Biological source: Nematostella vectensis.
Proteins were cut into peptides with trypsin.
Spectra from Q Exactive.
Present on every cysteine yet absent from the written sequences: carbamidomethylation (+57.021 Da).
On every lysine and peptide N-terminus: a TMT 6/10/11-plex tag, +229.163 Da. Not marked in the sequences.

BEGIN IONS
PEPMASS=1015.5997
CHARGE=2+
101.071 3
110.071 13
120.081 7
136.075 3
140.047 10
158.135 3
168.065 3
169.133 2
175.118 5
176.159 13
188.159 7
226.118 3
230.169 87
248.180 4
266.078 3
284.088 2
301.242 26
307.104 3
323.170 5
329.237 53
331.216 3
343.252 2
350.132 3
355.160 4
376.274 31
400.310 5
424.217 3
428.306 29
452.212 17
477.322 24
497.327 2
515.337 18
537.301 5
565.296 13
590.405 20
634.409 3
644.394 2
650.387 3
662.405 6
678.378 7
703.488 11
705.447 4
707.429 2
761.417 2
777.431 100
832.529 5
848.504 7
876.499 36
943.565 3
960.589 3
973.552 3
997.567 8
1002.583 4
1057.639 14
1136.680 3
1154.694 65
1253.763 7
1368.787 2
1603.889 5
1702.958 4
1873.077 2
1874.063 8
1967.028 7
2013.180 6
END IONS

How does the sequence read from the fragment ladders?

Precursor m/z 1015.5997 at 2+ works out to 2029.185 Da neutral mass.

In the y series, reading runs from the C-terminus and begins at water plus a proton (19.018):
y1 376.274: +357.256 = K(+229.16)
y2 477.322: +101.048 = T
y3 590.405: +113.083 = L/I
y4 703.488: +113.083 = L/I
y5 832.529: +129.041 = E
y6 960.589: +128.060 = Q
y7 1057.639: +97.050 = P
y8 1154.694: +97.055 = P
y9 1253.763: +99.069 = V
y10 1368.787: +115.024 = D
Remaining mass between the last y ion and MH+: 661.41 = a gap that this step does not resolve

Here is the b series, read from the N-terminus and starting from a proton (1.007):
b1 329.237: +328.230 = V with the terminal +229.16
b2 428.306: +99.069 = V
b3 515.337: +87.031 = S
b4 662.405: +147.068 = F
b5 777.431: +115.026 = D
b6 876.499: +99.068 = V
b7 973.552: +97.053 = P

Record: peptide VVSFDVPPQEILTK, matched; mass 2029.187 Da, calculated. Caveat: nothing in these steps tells L from I.

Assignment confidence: 0.99
Assignments:
- 101.071: imm(Q)
- 120.081: imm(F)
- 226.118: internal PQ
- 230.169: cleaved tag
- 301.242: a1
- 323.170: internal PPQ
- 329.237: b1
- 350.132: internal SFD
- 355.160: internal PQE
- 376.274: y1
- 400.310: a2
- 428.306: b2
- 452.212: internal PPQE
- 477.322: y2
- 497.327: b3-H2O
- 515.337: b3
- 565.296: internal PPQEI
- 590.405: y3
- 634.409: a4
- 644.394: b4-H2O
- 662.405: b4
- 678.378: internal PPQEIL
- 703.488: y4
- 777.431: b5
- 832.529: y5
- 848.504: a6
- 876.499: b6
- 943.565: y6-NH3
- 960.589: y6
- 973.552: b7
- 1057.639: y7
- 1136.680: y8-H2O
- 1154.694: y8
- 1253.763: y9
- 1368.787: y10